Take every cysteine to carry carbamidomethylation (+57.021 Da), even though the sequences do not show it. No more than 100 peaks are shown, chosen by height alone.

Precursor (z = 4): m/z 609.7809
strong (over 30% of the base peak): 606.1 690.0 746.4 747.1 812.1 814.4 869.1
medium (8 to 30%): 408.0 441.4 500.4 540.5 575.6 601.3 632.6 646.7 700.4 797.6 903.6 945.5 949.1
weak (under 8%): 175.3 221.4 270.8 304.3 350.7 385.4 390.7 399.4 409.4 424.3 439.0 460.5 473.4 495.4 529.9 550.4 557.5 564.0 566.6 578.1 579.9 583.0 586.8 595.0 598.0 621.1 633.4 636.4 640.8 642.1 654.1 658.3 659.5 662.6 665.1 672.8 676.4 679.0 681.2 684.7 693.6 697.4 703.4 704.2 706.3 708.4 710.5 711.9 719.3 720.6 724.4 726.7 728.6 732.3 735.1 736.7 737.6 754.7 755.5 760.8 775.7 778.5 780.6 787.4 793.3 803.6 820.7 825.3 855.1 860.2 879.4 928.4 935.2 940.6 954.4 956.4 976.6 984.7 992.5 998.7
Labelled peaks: 175.3 [y1], 304.3 [y2], 385.4 [b3], 408.0 [y6²⁺], 441.4 [y3], 500.4 [b4], 540.5 [y4], 557.5 [b5], 575.6 [b9²⁺], 632.6 [b10²⁺], 646.7 [y15³⁺], 690.0 [b11²⁺], 700.4 [y5], 720.6 [b6], 746.4 [b12²⁺], 812.1 [b13²⁺], 814.4 [y6], 869.1 [b14²⁺], 945.5 [y7], 949.1 [b15²⁺]
Rank 1: RIDDGYRLCNDLMNCVHER - secure
Formula: C98H158N34O33S3; Monoisotopic mass: 2435.0893 Da; Share of listed intensity explained: 49%; Cleavages seen: 14 of 18; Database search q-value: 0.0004; Protein's organism: Pogona vitticeps; Neutral mass: 2435.094 Da

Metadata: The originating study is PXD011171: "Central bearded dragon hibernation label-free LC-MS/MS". This sample is of Pogona vitticeps origin. Proteins were digested with trypsin. Which instrument? Orbitrap Fusion Lumos. Low-resolution MS/MS; allow 0.5 m/z on fragment masses.